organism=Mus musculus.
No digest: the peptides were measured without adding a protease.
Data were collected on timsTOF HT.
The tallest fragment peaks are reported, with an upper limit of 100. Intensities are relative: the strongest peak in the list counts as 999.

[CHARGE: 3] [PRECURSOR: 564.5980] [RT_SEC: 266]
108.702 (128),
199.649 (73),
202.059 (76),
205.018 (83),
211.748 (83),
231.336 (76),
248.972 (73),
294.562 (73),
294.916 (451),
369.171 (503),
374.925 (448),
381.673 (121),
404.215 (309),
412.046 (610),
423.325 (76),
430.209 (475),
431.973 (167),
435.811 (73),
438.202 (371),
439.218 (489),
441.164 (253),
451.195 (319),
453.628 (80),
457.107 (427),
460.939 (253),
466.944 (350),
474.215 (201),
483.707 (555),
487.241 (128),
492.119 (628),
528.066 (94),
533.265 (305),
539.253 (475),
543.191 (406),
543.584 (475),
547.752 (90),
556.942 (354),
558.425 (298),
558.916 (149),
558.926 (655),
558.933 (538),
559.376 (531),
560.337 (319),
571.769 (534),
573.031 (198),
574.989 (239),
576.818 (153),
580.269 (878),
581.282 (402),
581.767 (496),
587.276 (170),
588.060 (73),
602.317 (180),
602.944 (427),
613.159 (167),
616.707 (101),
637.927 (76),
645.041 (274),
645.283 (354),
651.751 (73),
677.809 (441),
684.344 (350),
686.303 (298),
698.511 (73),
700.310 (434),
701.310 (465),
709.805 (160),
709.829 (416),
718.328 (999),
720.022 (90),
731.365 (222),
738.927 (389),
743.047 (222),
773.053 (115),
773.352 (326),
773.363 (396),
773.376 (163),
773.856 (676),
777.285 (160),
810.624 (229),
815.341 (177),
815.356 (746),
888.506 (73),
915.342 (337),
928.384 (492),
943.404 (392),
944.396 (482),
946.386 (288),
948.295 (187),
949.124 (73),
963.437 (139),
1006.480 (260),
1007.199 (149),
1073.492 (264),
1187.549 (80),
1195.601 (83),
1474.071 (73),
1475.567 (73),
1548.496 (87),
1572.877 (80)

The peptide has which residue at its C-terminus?
Glutamine, Q.

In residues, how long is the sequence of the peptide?
14 residues in total.

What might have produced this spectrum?
1) EAREEAEEKSEEKQ | secure, 99%

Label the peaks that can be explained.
{"404.215": "y3+", "430.209": "y7-H2O++", "439.218": "y7++", "533.265": "y4+", "539.253": "y9++", "558.916": "precursor-NH3+++", "580.269": "b10++", "686.303": "b6+", "700.310": "b12-H2O++", "731.365": "y6-NH3+", "773.352": "b13++", "815.356": "b7+", "944.396": "b8+", "1006.480": "y8+"}

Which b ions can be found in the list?
b6, b7, b8, b10 and b13.

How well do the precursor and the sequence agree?
A theoretical m/z of 564.5955 puts the error at +4.5 ppm.